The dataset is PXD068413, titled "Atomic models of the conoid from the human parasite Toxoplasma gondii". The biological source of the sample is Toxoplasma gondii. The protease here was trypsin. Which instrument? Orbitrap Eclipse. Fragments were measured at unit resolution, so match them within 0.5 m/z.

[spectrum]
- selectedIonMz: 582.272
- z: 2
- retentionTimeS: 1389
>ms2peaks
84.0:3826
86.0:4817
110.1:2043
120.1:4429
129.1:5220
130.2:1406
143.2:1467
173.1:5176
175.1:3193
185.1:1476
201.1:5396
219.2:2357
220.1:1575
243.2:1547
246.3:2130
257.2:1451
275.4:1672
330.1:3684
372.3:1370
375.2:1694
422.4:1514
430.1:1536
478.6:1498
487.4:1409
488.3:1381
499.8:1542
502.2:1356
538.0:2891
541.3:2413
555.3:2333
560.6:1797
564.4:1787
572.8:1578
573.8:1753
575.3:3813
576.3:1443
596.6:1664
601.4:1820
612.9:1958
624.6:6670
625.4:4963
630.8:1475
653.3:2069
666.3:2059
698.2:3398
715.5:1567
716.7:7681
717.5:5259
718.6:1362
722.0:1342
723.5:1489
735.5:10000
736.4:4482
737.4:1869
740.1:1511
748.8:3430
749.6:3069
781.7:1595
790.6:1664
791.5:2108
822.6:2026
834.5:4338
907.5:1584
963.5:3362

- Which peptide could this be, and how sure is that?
  1. AEEVC(+57.02)SLEAR	0.99

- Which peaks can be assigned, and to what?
  86.0,immonium L/I
173.1,a2+
175.1,y1+
201.1,b2+
246.3,y2+
330.1,b3+
375.2,y3+
575.3,y5+
576.3,y5+ isotope
735.5,y6+
736.4,y6+ isotope
834.5,y7+
963.5,y8+